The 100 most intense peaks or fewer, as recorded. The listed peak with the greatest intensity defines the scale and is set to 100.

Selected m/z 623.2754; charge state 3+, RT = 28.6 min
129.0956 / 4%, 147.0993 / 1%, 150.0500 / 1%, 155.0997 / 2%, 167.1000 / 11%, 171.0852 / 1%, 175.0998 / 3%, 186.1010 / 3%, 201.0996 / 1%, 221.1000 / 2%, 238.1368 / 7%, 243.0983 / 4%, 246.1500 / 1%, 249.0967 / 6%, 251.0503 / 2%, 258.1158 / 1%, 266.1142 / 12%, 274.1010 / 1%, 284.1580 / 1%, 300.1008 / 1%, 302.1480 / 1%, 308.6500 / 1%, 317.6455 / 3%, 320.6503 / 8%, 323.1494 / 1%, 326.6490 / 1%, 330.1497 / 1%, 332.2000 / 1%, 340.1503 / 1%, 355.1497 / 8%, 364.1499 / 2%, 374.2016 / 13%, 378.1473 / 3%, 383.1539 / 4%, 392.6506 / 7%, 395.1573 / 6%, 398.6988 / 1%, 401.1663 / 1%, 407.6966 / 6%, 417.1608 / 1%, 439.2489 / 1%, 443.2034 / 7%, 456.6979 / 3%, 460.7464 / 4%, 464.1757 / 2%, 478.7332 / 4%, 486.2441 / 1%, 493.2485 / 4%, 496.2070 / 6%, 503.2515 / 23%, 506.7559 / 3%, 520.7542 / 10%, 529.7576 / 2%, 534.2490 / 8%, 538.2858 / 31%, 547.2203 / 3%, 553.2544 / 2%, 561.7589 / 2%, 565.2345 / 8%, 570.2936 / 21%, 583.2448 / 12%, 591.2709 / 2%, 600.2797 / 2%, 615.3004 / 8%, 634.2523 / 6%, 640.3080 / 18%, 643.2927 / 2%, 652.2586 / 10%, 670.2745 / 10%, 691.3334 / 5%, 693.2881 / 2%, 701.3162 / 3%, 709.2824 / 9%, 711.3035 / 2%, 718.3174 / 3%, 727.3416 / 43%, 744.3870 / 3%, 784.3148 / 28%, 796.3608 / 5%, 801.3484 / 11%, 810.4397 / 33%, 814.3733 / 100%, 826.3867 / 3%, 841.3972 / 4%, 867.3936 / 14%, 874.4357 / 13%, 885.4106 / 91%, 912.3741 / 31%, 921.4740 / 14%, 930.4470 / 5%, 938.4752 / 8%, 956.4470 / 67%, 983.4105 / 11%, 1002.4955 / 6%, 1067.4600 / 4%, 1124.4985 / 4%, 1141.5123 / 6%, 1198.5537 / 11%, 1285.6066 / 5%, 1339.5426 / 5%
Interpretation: [Carbamidomethyl]-HAETSSGGQAASSHEQAR (confidence 60%); alternatively H[Carbamidomethyl]AETSSGGQAASSHEQAR (confidence 10%)
The doubt is over which residue is modified.
Observed mass: 1866.804 Da
Interpreted peaks, assuming the first: 246.15: y2 | 355.15: b7-H2O^2+ | 364.15: b7^2+ | 395.16: b3 | 407.70: y7^2+ | 443.20: y8^2+ | 456.70: b9^2+ | 478.73: y9^2+ | 496.21: b4 | 503.25: y4 | 534.25: y10-NH3^2+ | 565.23: b5-H2O | 583.24: b5 | 591.27: y12-NH3^2+ | 640.31: y5 | 643.29: y13^2+ | 652.26: b6-H2O | 670.27: b6 | 709.28: b7-H2O | 727.34: y6 | 784.31: b8 | 796.36: y7-H2O | 814.37: y7 | 867.39: y8-H2O | 885.41: y8 | 912.37: b9 | 956.45: y9 | 983.41: b10 | 1067.46: y10-NH3 | 1124.50: y11-NH3 | 1141.51: y11 | 1198.55: y12

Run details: The biological material was derived from Homo sapiens. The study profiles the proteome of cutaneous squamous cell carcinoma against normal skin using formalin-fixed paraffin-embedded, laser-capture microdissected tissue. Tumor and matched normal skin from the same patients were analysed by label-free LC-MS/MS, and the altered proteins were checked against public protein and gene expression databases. The sample: material: skin tissue, formalin-fixed paraffin-embedded, laser-capture microdissected; clinical group: normal skin. Digestion protease: trypsin. The instrument used was LTQ Orbitrap.